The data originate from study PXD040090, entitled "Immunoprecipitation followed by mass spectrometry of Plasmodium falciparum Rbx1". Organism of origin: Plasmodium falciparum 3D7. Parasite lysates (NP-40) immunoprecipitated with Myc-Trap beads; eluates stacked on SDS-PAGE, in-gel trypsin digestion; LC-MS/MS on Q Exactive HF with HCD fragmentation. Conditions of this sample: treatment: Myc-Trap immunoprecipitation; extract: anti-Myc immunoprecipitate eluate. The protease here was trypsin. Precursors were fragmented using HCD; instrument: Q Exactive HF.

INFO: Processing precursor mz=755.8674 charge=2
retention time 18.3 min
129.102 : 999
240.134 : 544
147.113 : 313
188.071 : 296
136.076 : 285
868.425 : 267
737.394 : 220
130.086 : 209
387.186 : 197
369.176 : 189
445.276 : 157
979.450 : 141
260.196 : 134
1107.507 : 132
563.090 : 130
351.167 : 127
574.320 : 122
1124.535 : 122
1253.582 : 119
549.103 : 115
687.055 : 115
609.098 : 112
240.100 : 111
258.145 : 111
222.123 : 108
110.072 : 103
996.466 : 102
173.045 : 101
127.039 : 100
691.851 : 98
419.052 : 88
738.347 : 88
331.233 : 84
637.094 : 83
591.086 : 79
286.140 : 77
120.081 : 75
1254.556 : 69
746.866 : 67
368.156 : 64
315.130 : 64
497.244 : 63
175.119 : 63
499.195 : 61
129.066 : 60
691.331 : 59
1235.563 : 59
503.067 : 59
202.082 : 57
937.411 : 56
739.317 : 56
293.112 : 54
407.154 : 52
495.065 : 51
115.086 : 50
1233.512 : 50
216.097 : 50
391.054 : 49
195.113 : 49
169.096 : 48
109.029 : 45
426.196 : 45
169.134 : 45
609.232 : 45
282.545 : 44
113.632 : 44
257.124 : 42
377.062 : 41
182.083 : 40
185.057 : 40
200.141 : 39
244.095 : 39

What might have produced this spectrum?
#1 EKEQQMYENALK [99%]

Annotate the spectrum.
129.102: y1-H2O | 130.086: y1-NH3 | 136.076: Y immonium | 147.113: y1 | 216.097: int(EN-CO) | 240.134: b2-H2O | 244.095: int(EN) | 257.124: int(QQ) | 258.145: b2 | 260.196: y2 | 293.112: int(YE) | 315.130: int(ENA) | 331.233: y3 | 369.176: b3-H2O | 387.186: b3 | 407.154: int(YEN) | 426.196: y7-NH3++ | 445.276: y4 | 574.320: y5 | 691.331: y11++ | 746.866: prec-H2O++ | 868.425: y7 | 937.411: b7 | 979.450: y8-NH3 | 996.466: y8 | 1107.507: y9-NH3 | 1124.535: y9 | 1233.512: b10-H2O | 1235.563: y10-H2O | 1253.582: y10

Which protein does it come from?
DNA damage-inducible protein 1, putative (PF3D7_1409300, Q8IM03), residues 194 to 205.

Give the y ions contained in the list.
y1, y2, y3, y4, y5, y7, y8, y9, y10 and y11.

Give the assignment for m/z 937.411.
That's b7 at m/z 937.411, in other words the first 7 residues (EKEQQMY), charge 1+.